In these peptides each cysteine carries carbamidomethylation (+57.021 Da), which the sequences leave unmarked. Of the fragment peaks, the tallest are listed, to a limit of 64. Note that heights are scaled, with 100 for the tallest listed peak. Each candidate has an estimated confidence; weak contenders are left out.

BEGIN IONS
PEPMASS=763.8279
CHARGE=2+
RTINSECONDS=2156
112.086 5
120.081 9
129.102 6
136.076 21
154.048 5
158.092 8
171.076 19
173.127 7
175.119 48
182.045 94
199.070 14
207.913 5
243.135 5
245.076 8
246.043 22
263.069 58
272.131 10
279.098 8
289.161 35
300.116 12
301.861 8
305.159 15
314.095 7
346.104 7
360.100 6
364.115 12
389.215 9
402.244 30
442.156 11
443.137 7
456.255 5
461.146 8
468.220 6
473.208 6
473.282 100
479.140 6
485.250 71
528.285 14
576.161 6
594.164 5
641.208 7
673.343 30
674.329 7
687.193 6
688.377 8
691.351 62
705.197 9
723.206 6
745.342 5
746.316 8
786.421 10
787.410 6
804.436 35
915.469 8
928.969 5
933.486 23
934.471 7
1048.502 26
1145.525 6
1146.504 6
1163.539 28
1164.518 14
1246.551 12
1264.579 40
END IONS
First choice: DM(+15.99)TDDEIW(+31.99)ALNR
P(correct): 90%
Could also be: none
Mods: oxidation on M2 and dioxidation on W8 | Molecular formula: C62H95N17O26S | Theoretical neutral mass: 1525.6355 Da | Share of listed intensity explained: 58% | Backbone bonds with an ion: 10 of 11 | Measured neutral mass: 1525.641 Da | Stretches of unproven order: D1-M2
Fragment matches:
- 175.119: y1
- 289.161: y2
- 402.244: y3
- 473.282: y4
- 691.351: y5
- 804.436: y6
- 933.486: y7
- 1048.502: y8
- 1163.539: y9
- 1264.579: y10
- 263.069: b2
- 364.115: b3
- 479.140: b4
- 594.164: b5
- 723.206: b6
- 158.092: y1-NH3
- 272.131: y2-NH3
- 456.255: y4-NH3
- 674.329: y5-NH3
- 787.410: y6-NH3
- 915.469: y7-H2O
- 1145.525: y9-H2O
- 1146.504: y9-NH3
- 1246.551: y10-H2O
- 199.070: b2-CH4SO
- 300.116: b3-CH4SO
- 346.104: b3-H2O
- 576.161: b5-H2O
- 705.197: b6-H2O
- 243.135: internal EI
- 245.076: internal DE
- 112.086: imm. R-NH3

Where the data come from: Digest: trypsin. Fragmentation: HCD; instrument: Q Exactive.